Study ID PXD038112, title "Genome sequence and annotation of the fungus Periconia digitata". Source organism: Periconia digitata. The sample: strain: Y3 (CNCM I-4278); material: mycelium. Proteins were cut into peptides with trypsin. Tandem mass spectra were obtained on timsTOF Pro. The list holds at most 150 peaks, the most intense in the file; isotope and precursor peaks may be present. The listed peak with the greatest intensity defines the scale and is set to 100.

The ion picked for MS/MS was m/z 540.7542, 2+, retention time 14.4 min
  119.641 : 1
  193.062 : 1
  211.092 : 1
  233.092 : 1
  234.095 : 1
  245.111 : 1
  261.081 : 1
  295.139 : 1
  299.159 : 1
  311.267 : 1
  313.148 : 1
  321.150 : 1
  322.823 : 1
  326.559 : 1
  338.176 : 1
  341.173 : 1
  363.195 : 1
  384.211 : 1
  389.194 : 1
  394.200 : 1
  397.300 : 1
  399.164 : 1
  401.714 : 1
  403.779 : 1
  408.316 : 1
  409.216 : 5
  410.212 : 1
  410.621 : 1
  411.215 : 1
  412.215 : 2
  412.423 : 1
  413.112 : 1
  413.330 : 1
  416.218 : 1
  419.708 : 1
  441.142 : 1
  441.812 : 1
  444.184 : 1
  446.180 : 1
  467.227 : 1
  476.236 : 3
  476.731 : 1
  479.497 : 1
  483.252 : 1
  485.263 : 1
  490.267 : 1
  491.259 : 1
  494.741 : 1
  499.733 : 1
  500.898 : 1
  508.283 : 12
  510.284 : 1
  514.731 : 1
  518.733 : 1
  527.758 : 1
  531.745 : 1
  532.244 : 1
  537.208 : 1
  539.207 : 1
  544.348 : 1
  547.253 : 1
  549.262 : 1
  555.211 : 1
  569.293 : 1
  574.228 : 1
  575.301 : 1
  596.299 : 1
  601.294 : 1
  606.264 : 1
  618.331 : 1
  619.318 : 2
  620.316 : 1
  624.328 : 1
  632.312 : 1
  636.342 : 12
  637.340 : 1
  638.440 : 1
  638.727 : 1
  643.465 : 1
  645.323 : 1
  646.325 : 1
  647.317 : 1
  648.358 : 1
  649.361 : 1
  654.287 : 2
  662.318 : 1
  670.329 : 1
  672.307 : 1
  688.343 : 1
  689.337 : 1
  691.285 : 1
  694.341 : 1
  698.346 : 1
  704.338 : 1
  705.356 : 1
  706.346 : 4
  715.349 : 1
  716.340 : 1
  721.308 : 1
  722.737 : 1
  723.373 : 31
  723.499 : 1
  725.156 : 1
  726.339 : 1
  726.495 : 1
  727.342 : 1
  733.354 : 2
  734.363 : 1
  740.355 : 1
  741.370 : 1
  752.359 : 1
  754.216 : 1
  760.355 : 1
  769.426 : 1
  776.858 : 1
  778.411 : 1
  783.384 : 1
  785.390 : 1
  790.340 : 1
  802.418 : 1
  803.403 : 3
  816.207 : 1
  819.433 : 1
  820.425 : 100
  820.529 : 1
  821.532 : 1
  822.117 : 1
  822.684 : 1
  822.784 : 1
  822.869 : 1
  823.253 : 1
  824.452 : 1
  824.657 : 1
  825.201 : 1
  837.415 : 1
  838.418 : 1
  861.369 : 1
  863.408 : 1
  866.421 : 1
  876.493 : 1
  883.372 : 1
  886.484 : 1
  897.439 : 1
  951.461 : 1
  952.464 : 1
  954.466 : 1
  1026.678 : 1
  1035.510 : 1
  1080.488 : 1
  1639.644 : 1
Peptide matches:
#1 EMPSQVAYR, 0.99
Modifications: none; Molecular formula: C46H73N13O15S; Theoretical neutral mass: 1079.5070 Da; Error: -12.1 ppm; Bond coverage: 7 of 8; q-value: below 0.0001; Organism: Periconia digitata; Order not shown by the fragments: Y8-R9
Interpreted peaks:
233.092,a2
234.095,a2 isotope
295.139,internal-PSQ-H2O
313.148,internal-PSQ
321.150,y2-NH3
338.176,y2
401.714,y7-H2O++
409.216,y3
412.215,internal-PSQV
467.227,y8-H2O++
476.236,y8++
483.252,internal-PSQVA
491.259,y4-NH3
508.283,y4
532.244,prec-NH3++
619.318,y5-NH3
620.316,y5-NH3 isotope
636.342,y5
637.340,y5 isotope
654.287,b6-H2O
705.356,y6-H2O
706.346,y6-NH3
723.373,y6
802.418,y7-H2O
803.403,y7-NH3
820.425,y7
951.461,y8
952.464,y8 isotope